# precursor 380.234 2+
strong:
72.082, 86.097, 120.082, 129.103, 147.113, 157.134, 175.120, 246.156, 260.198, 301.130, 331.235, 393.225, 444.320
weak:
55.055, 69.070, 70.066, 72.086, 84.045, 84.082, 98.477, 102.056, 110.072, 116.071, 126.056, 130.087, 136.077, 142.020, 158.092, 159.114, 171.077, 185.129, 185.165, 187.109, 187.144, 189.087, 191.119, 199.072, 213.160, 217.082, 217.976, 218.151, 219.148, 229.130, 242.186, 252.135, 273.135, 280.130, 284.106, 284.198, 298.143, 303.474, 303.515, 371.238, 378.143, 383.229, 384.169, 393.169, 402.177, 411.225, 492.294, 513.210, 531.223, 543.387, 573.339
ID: ESVLALK
Match confidence: high, 99%
Modifications: none
Elemental formula: C34H62N8O11
Theoretical neutral mass: 758.4538 Da
Explained intensity: 65%
Bond coverage: 5 of 6
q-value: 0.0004
Protein match: LD42035p (Dmel\CG5126, Q9VPY7)
Taxon: Drosophila melanogaster
Measured neutral mass: 758.453 Da
Order taken from the database: E1-S2
Peak assignments:
  72.08 V immonium
  86.10 L/I immonium
  331.24 y3
  147.11 y1
  444.32 y4
  157.13 LA-CO internal
  260.20 y2
  129.10 y1-H2O
  130.09 y1-NH3
  185.13 LA internal
  102.06 a1
  84.08 K-NH3 immonium
  199.07 b2-H2O
  543.39 y5
  84.05 E-H2O immonium
  185.17 VL-CO internal
  411.23 b4-H2O
  284.20 VLA internal
  159.11 SV-CO internal
  213.16 VL internal
  298.14 b3-H2O
  242.19 y2-H2O
  189.09 a2
  187.11 SV internal
  217.08 b2
Probable co-eluting peptide: YHTEIVFAR/3 at m/z 379.20, with y1 175.12, y2 246.16, b2 301.13, y3 393.23, b3 402.18, y4 492.29, b4 531.22

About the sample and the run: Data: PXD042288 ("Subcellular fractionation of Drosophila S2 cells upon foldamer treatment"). The sample comes from Drosophila melanogaster. The study examines how synthetic foldamers that mimic double-stranded DNA affect the chromatin-bound proteome, with a focus on interference with the origin recognition complex. Drosophila cells were grown with 10 µM foldamer or without foldamer for 48 h, then separated into subcellular fractions for proteomic comparison. Experimental condition: material: cultured cells; medium: Schneider's Drosophila medium; time: 48 h. Digestion enzyme: trypsin. Note that the data were acquired on Q Exactive HF with HCD fragmentation.